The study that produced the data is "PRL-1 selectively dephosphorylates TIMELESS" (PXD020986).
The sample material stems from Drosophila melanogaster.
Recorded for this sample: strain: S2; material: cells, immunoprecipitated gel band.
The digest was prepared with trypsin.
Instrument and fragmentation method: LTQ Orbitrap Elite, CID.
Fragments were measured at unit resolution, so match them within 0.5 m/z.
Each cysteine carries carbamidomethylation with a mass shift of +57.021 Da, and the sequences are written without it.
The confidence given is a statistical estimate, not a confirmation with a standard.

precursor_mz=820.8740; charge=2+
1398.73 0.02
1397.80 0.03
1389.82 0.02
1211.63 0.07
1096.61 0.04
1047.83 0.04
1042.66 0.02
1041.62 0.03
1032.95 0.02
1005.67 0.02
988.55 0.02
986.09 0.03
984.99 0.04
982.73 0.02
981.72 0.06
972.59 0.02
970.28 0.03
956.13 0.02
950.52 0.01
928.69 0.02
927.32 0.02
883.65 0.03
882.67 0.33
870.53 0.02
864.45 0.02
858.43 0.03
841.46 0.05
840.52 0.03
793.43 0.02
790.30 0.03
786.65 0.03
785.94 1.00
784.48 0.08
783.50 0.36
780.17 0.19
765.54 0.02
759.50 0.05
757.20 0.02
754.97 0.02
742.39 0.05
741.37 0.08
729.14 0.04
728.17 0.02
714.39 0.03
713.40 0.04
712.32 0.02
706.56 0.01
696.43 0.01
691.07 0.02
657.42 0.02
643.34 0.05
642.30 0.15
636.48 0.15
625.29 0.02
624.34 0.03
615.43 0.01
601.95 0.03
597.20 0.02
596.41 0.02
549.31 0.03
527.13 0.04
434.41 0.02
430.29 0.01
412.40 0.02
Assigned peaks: 434.41 = y4 | 549.31 = y5 +D | 636.48 = y6 +S | 783.50 = y7 +F | 882.67 = y8 +V | 981.72 = y9 +V | 1096.61 = y10 +D | 1211.63 = y11 +D | 1397.80 = y12 +W | 759.50 = b6 | 858.43 = b7 +V | 864.45 = y8-18 | 412.40 = b3-18 | 642.30 = b5-18 | 741.37 = b6-18 | 840.52 = b7-18 | 841.46 = b7-17 | 988.55 = b8-17 | 784.48 = y7 isotope | 883.65 = y8 isotope | 982.73 = y9 isotope | 1398.73 = y12 isotope
Putative peptide: ENWDDVVFSDSISK
Confidence: confident, 99%
Modified residues: none
Theoretical neutral mass: 1639.7366 Da
Precursor mass error: -1.9 ppm
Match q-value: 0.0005
Residues whose order the peaks leave open: E1-N2, S11-K14